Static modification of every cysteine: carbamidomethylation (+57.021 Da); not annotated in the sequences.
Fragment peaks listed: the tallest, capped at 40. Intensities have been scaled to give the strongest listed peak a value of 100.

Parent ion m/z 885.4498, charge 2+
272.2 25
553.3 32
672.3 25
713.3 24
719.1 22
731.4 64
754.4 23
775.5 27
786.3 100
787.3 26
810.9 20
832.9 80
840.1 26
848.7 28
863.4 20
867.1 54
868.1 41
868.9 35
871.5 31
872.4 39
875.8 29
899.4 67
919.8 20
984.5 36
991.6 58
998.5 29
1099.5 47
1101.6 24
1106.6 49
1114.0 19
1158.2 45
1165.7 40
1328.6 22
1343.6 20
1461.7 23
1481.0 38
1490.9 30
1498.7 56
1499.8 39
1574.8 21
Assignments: 272.2 -> y2, 672.3 -> y6, 754.4 -> b7-H2O, 786.3 -> y7, 787.3 -> y7 isotope, 871.5 -> b8, 899.4 -> y8, 984.5 -> b9, 998.5 -> y9, 1099.5 -> y10, 1328.6 -> b12, 1343.6 -> y12, 1498.7 -> b14, 1499.8 -> b14 isotope
Hits:
- LEIADETVLNDDGIPR (prob. 99%)
Error: +0.4 ppm
Backbone bonds with an ion: 8 of 15
Protein match: FAD-binding PCMH-type domain-containing protein (KP509_31G007000, A0A8T2QVE2)
Species: Ceratopteris richardii
Precursor neutral mass: 1768.885 Da

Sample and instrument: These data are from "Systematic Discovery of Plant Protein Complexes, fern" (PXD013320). Sample organism: Ceratopteris richardii. Recorded for this sample: run type: fraction series; material: frond extract; extract: native extract, size exclusion chromatography. The peptides result from digestion with trypsin. The peptides were measured on Orbitrap Fusion. Expect fragment mass errors of up to 0.5 m/z.